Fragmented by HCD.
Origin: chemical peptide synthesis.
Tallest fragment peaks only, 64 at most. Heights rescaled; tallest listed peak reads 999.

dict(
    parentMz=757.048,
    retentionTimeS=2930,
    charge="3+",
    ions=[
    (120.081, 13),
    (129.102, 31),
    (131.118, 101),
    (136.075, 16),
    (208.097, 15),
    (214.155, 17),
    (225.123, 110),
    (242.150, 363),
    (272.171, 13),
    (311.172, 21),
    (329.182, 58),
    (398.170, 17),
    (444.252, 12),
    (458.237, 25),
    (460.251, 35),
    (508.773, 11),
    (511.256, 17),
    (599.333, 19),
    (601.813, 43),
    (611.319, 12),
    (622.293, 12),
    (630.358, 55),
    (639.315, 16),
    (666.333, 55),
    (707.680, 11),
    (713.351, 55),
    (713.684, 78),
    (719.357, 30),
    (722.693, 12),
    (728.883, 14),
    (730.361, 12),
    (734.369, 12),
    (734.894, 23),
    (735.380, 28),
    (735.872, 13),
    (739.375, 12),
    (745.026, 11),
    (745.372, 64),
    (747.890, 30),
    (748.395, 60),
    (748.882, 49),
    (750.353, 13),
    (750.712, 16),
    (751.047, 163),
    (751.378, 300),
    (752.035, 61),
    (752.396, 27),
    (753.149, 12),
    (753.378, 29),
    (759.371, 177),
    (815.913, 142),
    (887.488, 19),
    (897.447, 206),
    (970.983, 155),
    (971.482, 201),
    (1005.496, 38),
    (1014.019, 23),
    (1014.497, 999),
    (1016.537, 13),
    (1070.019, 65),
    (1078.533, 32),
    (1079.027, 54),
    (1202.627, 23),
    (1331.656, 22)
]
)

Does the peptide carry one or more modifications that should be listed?
No, none to report.

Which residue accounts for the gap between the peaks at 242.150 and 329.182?
The separation is 87.032, consistent with serine (S) at residue mass 87.032.

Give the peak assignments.
272.171 [y2 +PR] | 460.251 [y4 +ST] | 630.358 [y6 +GI] | 887.488 [y8 +EK] | 444.252 [y8++] | 1016.537 [y9 +E] | 508.773 [y9++] | 1202.627 [y10 +W] | 601.813 [y10++] | 1331.656 [y11 +E] | 666.333 [y11++] | 759.371 [y12++ +W] | 815.913 [y13++ +L] | 897.447 [y14++ +Y] | 970.983 [y15++ +F] | 1014.497 [y16++ +S] | 1078.533 [y17++ +Q] | 719.357 [y17+++] | 242.150 [b2 +LQ] | 329.182 [b3 +S] | 639.315 [b5 +FY] | 752.396 [b6 +L] | 1005.496 [y16-H2O++] | 1070.019 [y17-NH3++] | 225.123 [b2-NH3] | 311.172 [b3-H2O] | 458.237 [b4-H2O] | 622.293 [b5-NH3] | 735.380 [b6-NH3] | 214.155 [a2] | 611.319 [a5] | 751.047 [p-H2O+++] | 751.378 [p-NH3+++] | 398.170 [SFY internal] | 511.256 [SFYL internal] | 120.081 [imm(F)] | 136.075 [imm(Y)] | 971.482 [y15++ isotope] | 1079.027 [y17++ isotope]

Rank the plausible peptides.
  LQSFYLWEWEEKGISTPR: 99%